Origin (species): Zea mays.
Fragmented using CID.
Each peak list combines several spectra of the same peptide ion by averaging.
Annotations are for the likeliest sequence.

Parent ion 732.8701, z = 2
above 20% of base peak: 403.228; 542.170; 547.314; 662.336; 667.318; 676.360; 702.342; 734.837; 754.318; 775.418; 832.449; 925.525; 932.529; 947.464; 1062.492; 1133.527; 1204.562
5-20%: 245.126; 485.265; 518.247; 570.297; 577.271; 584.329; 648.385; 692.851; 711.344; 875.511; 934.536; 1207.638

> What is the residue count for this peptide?
The peptide has 14 residues.

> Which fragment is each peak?
403.228 b4, 547.314 y5, 662.336 y6, 667.318 y13-H2O²⁺, 775.418 y7, 947.464 y9, 1062.492 y10, 1133.527 y11, 1204.562 y12

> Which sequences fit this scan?
- LFAADN[Deamidated]GLDVATTR: 99%

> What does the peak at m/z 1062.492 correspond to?
The ion at m/z 1062.492 is y10, corresponding to the last 10 residues (DNGLDVATTR), charge 1+.

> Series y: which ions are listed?
y5, y6, y7, y9, y10, y11 and y12.